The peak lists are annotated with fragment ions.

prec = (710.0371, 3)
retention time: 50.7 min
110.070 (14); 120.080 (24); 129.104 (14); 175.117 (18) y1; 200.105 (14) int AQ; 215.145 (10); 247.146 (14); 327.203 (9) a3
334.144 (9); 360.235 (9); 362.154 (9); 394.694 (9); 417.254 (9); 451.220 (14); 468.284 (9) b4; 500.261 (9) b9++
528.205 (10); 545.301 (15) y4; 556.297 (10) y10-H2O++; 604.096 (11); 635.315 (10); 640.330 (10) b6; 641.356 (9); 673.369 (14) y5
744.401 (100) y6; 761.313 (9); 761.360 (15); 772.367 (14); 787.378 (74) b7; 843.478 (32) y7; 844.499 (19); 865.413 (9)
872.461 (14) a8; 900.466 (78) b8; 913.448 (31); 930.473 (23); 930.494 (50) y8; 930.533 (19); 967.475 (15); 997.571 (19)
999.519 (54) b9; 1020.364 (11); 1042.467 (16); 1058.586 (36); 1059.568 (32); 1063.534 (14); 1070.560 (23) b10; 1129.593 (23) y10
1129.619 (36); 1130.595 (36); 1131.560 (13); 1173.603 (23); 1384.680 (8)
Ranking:
#1 KPELDGM(+15.99)LVAQSVAQQLER, probability 99%
Elemental formula: C90H154N26O31S
Share of listed intensity explained: 49%
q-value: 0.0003
Order taken from the database: K1-L4, D5-G6, Q16-E18

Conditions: Enzyme used for proteolysis: trypsin. The instrument in this experiment was Orbitrap Fusion.